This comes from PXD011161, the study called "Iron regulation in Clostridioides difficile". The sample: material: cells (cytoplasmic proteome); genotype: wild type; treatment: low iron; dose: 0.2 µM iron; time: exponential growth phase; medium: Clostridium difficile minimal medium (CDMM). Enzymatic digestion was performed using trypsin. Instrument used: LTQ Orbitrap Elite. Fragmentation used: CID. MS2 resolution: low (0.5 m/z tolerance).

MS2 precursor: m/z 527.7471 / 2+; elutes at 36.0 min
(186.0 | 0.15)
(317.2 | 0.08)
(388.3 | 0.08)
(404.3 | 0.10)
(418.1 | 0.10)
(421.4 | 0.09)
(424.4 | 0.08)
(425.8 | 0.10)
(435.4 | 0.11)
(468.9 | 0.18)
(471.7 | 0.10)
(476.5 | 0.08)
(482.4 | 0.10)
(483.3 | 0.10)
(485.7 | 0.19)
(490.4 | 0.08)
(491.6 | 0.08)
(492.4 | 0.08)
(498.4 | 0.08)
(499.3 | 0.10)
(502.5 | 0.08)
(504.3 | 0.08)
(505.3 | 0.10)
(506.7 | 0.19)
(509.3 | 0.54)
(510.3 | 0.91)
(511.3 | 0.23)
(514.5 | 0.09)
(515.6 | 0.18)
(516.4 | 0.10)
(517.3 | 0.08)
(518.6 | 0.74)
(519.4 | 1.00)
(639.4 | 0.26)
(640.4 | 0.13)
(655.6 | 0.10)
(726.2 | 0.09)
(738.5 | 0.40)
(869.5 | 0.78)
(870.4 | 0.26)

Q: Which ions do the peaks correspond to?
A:
510.3	y4
639.4	y5
738.5	y6
869.5	y7
435.4	y7^2+
499.3	y8^2+
186.0	b2
317.2	b3
490.4	y8-H2O^2+
388.3	a4
518.6	prec-H2O^2+
511.3	y4 13C
640.4	y5 13C
870.4	y7 13C

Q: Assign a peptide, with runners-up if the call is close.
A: GQMVESFEK - almost certain, 98%